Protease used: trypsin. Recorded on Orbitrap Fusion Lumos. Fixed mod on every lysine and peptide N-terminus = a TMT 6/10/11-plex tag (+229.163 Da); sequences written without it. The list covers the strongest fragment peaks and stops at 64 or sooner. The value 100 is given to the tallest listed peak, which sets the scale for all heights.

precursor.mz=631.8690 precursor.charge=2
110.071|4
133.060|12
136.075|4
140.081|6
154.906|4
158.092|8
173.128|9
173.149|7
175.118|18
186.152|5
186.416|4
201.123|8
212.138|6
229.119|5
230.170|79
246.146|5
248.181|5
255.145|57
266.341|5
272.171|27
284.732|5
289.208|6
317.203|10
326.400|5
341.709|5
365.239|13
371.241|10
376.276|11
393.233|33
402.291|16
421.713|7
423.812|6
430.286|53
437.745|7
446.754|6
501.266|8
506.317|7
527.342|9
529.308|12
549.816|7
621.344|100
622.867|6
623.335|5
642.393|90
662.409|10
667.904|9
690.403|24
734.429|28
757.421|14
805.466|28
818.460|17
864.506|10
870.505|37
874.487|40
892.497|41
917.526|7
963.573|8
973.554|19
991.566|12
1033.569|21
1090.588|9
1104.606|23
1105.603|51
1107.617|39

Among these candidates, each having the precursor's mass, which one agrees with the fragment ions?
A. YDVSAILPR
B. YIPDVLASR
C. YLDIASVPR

C. Compare the matched b and y ions: 5 for A, 5 for B and 14 for C.

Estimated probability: 99%
Peak annotations: 175.118 [y1], 272.171 [y2], 371.241 [y3], 529.308 [y5], 642.393 [y6], 757.421 [y7], 870.505 [y8], 393.233 [b1], 506.317 [b2], 621.344 [b3], 734.429 [b4], 805.466 [b5], 892.497 [b6], 991.566 [b7], 158.092 [y1-NH3], 255.145 [y2-NH3], 874.487 [b6-H2O], 973.554 [b7-H2O], 365.239 [a1], 864.506 [a6], 963.573 [a7], 622.867 [p-H2O²⁺], 201.123 [int. LD-CO], 229.119 [int. LD], 136.075 [immonium Y], 230.170 [tag ion]